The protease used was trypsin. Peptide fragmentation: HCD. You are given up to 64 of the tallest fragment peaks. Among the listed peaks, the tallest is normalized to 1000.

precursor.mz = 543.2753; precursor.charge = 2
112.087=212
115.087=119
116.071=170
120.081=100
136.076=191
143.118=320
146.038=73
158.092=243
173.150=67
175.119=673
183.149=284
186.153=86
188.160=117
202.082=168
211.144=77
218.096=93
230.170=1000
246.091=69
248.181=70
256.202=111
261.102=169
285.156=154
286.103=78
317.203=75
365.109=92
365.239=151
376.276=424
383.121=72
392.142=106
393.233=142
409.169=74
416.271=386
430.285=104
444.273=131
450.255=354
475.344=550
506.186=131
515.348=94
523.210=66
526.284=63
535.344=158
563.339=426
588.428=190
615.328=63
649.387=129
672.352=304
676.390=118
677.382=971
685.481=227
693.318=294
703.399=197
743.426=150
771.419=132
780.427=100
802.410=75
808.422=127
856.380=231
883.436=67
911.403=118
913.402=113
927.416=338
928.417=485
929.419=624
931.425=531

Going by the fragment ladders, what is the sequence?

The neutral mass is 1084.536 Da for the 2+ precursor at m/z 543.2753.

The y ladder begins at 19.018 (water plus a proton) and is read from the C-terminus:
y1 175.119: +156.101 = R
y3 409.169: +234.050 = a gap that could be M(+15.99) + S
y4 523.210: +114.041 = N
y6 693.318: +170.108 = a gap that could be A + V, or G + L/I
From the end of the y ladder to the whole peptide (MH+): 392.23 = Y with the terminal +229.16

Reading the b ions from the N-terminus, with a proton (1.007) as the start:
b1 393.233: +392.226 = Y with the terminal +229.16
b2 450.255: +57.022 = G
b3 563.339: +113.084 = L/I
b4 677.382: +114.043 = N
b5 808.422: +131.040 = M
The last b ion falls 259.11 short of MH+ minus water, which corresponds to a gap that could be C(+57.02) + V, or M + Q

The complement of y 175.119 lies 103.01 from b 808.422: C

The sequence assigned to this spectrum is [TMT6plex]-YGLNMCR, and its computed mass is 1084.536 Da. Caveat: nothing in these steps tells L from I.

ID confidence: 99%
Peak annotations: 230.170 intact tag, 677.382 b4+, 175.119 y1+, 563.339 b3+, 450.255 b2+, 693.318 y6+, 158.092 y1-NH3+, 112.087 imm(R-NH3), 136.076 imm(Y), 261.102 y2-NH3+, 535.344 a3+, 285.156 int GLN, 365.239 a1+, 393.233 b1+, 506.186 y4-NH3+, 649.387 a4+, 808.422 b5+, 392.142 y3-NH3+, 780.427 a5+, 409.169 y3+, 523.210 y4+